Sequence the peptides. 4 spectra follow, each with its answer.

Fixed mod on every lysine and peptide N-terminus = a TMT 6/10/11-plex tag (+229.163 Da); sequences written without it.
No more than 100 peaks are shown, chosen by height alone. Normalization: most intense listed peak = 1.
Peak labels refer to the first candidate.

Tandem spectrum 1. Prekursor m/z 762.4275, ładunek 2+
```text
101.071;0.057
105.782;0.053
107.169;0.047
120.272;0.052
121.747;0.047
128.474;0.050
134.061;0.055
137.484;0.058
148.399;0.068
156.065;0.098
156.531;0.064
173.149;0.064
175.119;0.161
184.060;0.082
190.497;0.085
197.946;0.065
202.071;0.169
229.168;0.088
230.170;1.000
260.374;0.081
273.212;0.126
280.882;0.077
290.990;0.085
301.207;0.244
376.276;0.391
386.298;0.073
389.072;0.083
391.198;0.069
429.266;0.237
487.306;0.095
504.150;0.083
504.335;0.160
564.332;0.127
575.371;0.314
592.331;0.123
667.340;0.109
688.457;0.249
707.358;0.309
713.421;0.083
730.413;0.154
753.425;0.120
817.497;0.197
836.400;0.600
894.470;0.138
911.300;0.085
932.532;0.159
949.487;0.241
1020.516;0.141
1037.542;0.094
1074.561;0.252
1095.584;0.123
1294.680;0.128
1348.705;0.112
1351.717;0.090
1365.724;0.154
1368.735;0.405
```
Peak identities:
y(1) +K	376.276
y(2) +Q	504.335
y(3) +A	575.371
y(4) +L	688.457
y(5) +E	817.497
y(6) +D	932.532
y(7) +Y	1095.584
b(1) +A	301.207
b(2) +Q	429.266
b(3) +Y	592.331
b(4) +D	707.358
b(5) +E	836.400
b(6) +L	949.487
b(7) +A	1020.516
y(2)-NH3	487.306
a(1)	273.212
a(3)	564.332
precursor-H2O++	753.425
imm. Q	101.071
whole tag	230.170
Leading candidate: AQYDELAQK
P(correct): 99%
Modifications: only the fixed ones
Elemental formula: C62[13C]8H112N14[15N]2O21
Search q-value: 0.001
Precursor neutral mass: 1522.840 Da
Order not shown by the fragments: none

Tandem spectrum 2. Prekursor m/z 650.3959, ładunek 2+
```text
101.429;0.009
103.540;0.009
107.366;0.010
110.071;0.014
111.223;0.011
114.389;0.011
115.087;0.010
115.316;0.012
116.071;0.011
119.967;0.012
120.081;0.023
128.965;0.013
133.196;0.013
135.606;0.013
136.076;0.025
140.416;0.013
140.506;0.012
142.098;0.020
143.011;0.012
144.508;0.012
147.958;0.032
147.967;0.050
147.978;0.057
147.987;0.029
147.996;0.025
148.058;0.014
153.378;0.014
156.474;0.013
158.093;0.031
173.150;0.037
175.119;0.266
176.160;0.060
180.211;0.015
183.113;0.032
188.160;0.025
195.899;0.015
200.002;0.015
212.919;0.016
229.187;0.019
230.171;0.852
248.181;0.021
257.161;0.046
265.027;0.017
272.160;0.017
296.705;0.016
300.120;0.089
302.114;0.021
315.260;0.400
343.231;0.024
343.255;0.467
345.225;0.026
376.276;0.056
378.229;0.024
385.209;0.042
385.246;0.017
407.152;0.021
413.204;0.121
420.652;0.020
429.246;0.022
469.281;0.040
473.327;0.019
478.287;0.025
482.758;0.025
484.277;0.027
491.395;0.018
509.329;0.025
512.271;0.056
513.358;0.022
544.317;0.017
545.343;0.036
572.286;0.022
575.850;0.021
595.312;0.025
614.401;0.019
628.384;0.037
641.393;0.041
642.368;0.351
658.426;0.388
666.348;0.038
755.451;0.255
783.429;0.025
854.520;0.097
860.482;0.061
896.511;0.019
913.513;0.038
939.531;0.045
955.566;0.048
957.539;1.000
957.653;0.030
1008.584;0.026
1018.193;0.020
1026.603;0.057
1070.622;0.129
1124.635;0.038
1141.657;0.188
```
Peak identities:
y(1) +R	175.119
y(3) +AV	345.225
y(5) +VT	545.343
y(6) +I	658.426
y(8) +SD	860.482
y(9) +P	957.539
b(1) +L	343.255
b(4) +PSD	642.368
b(5) +I	755.451
b(6) +V	854.520
b(7) +T	955.566
b(8) +A	1026.603
y(1)-NH3	158.093
y(2)-NH3	257.161
y(4)-NH3	429.246
y(7)-H2O++	378.229
y(9)-H2O	939.531
b(3)-H2O	509.329
a(1)	315.260
precursor-H2O++	641.393
internal VTA	272.160
internal PSD	300.120
internal IVTA	385.246
internal PSDI	413.204
internal PSDIV	512.271
whole tag	230.171
Leading candidate: LPSDIVTAVR
P(correct): 99%
Modifications: only the fixed ones
Elemental formula: C55[13C]4H103N14[15N]O17
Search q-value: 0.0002
Precursor neutral mass: 1298.777 Da
Order not shown by the fragments: S3-D4

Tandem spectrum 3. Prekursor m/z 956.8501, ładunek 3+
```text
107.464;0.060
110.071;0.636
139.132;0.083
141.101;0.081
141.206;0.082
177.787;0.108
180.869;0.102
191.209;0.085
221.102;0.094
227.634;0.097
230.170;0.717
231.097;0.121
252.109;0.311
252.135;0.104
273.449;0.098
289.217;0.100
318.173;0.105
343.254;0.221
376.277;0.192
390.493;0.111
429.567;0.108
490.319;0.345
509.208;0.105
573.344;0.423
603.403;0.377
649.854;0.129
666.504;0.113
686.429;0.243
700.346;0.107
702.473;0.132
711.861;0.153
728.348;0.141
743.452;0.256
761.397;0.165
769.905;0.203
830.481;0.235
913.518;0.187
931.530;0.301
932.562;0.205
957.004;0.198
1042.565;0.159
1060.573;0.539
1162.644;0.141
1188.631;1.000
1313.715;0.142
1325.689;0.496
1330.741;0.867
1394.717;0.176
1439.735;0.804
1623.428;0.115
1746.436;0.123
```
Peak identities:
y(1) +K	376.277
y(2) +N	490.319
y(3) +L	603.403
y(4) +V	702.473
y(6) +TE	932.562
y(8) +TE	1162.644
y(10) +PA	1330.741
b(1) +L	343.254
b(3) +TE	573.344
b(4) +I	686.429
b(5) +G	743.452
b(6) +S	830.481
b(7) +T	931.530
b(8) +E	1060.573
b(9) +Q	1188.631
b(10) +H	1325.689
b(11) +N	1439.735
b(12)++ +V	769.905
y(10)-NH3	1313.715
b(7)-H2O	913.518
b(8)-H2O	1042.565
b(11)-NH3++	711.861
b(12)-NH3++	761.397
internal TE	231.097
internal HN	252.109
internal EQHN	509.208
imm. H	110.071
whole tag	230.170
Leading candidate: LTEIGSTEQHNVPATETEVLNK
P(correct): 99%
Modifications: only the fixed ones
Elemental formula: C118[13C]8H208N30[15N]2O43
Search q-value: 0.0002
Precursor neutral mass: 2867.528 Da
Order not shown by the fragments: T2-E3, P13-A14, T15-E16, T17-E18

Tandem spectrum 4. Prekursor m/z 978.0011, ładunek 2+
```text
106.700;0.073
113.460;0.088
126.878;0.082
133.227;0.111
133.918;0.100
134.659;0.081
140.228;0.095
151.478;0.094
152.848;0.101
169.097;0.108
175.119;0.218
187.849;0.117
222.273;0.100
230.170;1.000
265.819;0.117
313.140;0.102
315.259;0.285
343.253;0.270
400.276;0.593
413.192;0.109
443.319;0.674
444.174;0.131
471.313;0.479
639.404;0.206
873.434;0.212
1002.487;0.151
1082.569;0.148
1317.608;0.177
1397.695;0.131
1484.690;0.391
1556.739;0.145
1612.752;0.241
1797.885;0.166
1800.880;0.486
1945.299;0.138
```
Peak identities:
y(1) +R	175.119
y(7)	873.434
y(14)	1484.690
y(16) +GA	1612.752
b(1) +L	343.253
b(2) +G	400.276
b(3) +A	471.313
b(5) +PA	639.404
b(10)	1082.569
a(1)	315.259
a(3)	443.319
internal AP	169.097
whole tag	230.170
Leading candidate: LGAPAAGGEEAWGQQQR
P(correct): 90%
Modifications: only the fixed ones
Elemental formula: C81[13C]4H132N25[15N]O27
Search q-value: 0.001
Precursor neutral mass: 1953.988 Da
Order not shown by the fragments: P4-A5, A6-E10, A11-Q16

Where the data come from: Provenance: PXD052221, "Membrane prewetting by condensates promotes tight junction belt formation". The material is from Canis lupus familiaris. Digestion of the proteins employed trypsin. Instrument: Orbitrap Fusion Lumos.